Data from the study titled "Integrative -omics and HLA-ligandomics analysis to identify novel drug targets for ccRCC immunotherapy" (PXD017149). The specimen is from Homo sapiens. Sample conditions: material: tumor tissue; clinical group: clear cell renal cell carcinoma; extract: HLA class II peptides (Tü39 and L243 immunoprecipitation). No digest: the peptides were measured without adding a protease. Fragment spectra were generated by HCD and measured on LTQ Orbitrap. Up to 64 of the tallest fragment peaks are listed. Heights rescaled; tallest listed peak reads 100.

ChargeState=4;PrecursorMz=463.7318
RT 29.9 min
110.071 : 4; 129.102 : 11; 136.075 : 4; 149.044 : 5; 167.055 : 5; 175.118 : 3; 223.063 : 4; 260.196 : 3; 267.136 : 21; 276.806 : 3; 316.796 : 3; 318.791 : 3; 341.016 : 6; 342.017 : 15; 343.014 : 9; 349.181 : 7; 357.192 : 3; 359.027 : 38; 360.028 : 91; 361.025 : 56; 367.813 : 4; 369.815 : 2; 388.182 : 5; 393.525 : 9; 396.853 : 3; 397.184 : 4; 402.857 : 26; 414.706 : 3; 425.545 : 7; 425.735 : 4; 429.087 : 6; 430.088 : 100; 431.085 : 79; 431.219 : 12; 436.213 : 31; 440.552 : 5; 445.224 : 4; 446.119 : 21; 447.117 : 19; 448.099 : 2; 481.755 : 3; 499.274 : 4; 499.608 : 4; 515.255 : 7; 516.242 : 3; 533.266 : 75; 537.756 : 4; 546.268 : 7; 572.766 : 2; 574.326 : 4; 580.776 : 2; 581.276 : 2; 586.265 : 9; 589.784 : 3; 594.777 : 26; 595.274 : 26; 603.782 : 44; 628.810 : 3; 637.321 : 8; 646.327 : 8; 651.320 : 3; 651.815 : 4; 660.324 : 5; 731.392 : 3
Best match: DRRERDYTNLPSSSR
Estimated confidence: secure, 99%
Other candidates: none
Modified residues: none | Molecular formula: C74H122N28O28 | Cleavages seen: 8 of 14 | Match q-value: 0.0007 | Precursor neutral mass: 1850.898 Da
Fragment assignments: 136.075 -> Imm-Y, 175.118 -> y1, 267.136 -> y5^2, 276.806 -> b6^3, 349.181 -> y3, 357.192 -> b5^2, 402.857 -> b9^3, 414.706 -> b6^2, 431.219 -> y8^2, 436.213 -> y4, 440.552 -> b10^3, 515.255 -> y5-18, 516.242 -> y5-17, 533.266 -> y5, 537.756 -> b8-18^2, 594.777 -> b9-18^2, 595.274 -> b9-17^2, 603.782 -> b9^2, 651.320 -> b10-18^2, 651.815 -> b10-17^2, 660.324 -> b10^2